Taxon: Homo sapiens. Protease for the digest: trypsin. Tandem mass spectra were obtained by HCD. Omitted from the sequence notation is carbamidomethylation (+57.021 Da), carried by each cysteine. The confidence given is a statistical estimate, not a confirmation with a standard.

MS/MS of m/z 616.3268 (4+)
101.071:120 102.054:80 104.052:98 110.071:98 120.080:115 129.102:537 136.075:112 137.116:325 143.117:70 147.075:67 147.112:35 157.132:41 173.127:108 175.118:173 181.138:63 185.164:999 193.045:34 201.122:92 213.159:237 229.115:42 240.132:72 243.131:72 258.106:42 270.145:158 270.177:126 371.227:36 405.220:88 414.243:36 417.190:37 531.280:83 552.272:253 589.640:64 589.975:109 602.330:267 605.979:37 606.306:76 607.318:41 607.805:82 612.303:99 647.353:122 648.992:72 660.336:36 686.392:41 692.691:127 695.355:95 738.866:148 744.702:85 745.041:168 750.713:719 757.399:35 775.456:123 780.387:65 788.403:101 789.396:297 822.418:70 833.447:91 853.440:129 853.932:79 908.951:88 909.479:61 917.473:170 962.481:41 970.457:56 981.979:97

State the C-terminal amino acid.
Residue: arginine (R).

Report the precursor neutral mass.
Result 2461.278 Da; calc: (m/z − 1.00728) × 4.

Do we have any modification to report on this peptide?
No modifications to list.

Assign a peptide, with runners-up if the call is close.
- VISSIEQKTSADGNEKKIEMVR (0.99)

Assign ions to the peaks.
- a_2, 185.16
- y_20+++, 750.71
- y_14++, 789.40
- y_10++, 602.33
- b_2, 213.16
- y_1, 175.12
- y_16++, 917.47
- y_13++, 738.87
- y_15++, 853.44
- y_18+++, 692.69
- y_6, 775.46
- y_5, 647.35
- imm Q, 101.07
- int IS-CO, 173.13
- y_21+++, 788.40
- imm M, 104.05
- y_17++, 981.98
- y_12++, 695.36
- int IS, 201.12
- y_3, 405.22
- y_16-NH3++, 908.95
- imm E, 102.05
- int IE, 243.13
- b_15++, 780.39
- int EQ, 258.11
- b_17+++, 605.98
- int KIE, 371.23
- b_7, 757.40

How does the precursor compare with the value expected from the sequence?
The computed m/z is 616.3284; the error is therefore -2.7 ppm.

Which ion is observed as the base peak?
At m/z 185.164 the ion is a_2, which denotes the first 2 residues (VI), charge 1+, minus CO.

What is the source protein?
14-3-3 protein gamma (YWHAG, P61981), residues 62 to 83.